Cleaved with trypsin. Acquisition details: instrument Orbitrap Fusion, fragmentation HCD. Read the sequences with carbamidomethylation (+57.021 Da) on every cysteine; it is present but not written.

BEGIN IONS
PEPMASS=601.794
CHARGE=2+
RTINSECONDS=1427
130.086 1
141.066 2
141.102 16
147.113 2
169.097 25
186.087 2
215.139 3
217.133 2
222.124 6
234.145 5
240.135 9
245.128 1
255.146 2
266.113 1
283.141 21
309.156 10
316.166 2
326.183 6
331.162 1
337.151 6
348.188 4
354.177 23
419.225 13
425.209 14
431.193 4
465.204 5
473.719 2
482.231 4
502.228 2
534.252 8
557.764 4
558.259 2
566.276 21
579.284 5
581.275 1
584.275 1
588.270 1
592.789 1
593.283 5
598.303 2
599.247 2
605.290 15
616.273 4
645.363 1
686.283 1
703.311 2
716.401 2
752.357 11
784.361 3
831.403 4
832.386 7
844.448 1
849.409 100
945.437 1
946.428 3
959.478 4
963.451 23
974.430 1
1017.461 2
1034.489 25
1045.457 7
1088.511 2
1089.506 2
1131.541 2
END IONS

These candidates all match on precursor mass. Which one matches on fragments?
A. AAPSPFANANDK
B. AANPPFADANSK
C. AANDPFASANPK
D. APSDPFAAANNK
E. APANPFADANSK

Answer E: APANPFADANSK.

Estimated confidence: 99%
Fragment matches: 849.409 is y8, 1034.489 is y10, 169.097 is b2, 354.177 is b4, 963.451 is y9, 566.276 is y11^2, 283.141 is internal-PAN, 141.102 is a2, 605.290 is y6, 425.209 is y8^2, 419.225 is y4, 752.357 is y7, 240.135 is b3, 534.252 is y5, 832.386 is y8-NH3, 337.151 is b4-NH3, 222.124 is b3-H2O, 326.183 is a4, 234.145 is y2, 593.283 is precursor-NH3^2, 482.231 is y9^2, 348.188 is y3, 431.193 is internal-PFAD, 831.403 is y8-H2O, 557.764 is y11-NH3^2, 616.273 is internal-PFADAN, 784.361 is b8, 946.428 is y9-NH3, 147.113 is y1, 502.228 is internal-PFADA, 316.166 is internal-PFA, 1017.461 is y10-NH3, 186.087 is internal-AN, 217.133 is internal-PF-CO, 598.303 is b6, 473.719 is y9-NH3^2, 1131.541 is y11, 945.437 is y9-H2O, 245.128 is internal-PF, 581.275 is b6-NH3, 592.789 is precursor-H2O^2, 130.086 is y1-NH3, 331.162 is y3-NH3